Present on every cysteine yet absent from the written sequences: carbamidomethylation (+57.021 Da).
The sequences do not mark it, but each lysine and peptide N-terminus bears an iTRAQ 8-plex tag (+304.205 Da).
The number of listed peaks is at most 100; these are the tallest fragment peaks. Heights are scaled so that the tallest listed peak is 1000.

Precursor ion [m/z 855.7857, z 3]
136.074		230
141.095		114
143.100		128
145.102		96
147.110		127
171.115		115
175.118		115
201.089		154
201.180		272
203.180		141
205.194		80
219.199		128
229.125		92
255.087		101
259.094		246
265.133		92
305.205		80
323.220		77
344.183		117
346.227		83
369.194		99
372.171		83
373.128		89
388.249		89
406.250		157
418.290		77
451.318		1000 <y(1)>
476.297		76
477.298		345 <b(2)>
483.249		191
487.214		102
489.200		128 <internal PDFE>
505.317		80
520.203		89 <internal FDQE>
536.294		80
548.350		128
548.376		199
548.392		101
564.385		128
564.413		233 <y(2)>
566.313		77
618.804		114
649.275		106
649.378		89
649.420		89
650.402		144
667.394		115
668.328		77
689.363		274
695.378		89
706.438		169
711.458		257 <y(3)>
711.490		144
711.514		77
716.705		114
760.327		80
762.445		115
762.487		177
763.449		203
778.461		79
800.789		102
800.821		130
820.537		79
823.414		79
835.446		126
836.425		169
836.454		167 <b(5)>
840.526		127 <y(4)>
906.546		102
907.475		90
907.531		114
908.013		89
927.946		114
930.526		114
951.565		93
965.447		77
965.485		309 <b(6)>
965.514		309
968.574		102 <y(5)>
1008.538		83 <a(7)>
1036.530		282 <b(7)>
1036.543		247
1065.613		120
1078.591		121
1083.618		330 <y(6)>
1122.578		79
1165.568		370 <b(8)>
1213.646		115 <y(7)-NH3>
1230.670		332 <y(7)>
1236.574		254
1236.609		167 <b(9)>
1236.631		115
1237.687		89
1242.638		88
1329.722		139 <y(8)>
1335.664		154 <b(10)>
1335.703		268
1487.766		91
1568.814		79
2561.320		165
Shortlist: {"TAPDFEAEAVFDQEFIK": 0.99}
Elemental formula: C104[13C]14H177N25[15N]2O36
Calculated monoisotopic mass: 2564.3260 Da
Intensity explained: 32%
Bonds covered: 13 of 16
Precursor neutral mass: 2564.335 Da
Cleavage: one end was not made by the enzyme

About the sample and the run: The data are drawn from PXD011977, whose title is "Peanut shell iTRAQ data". The origin of the sample is Arachis hypogaea. Sample conditions: run type: fraction series; material: shell; extract: high-pH reversed-phase peptide fraction; itraq channels: mixed treatment conditions. Protease used: trypsin. The instrument in this experiment was TripleTOF 5600.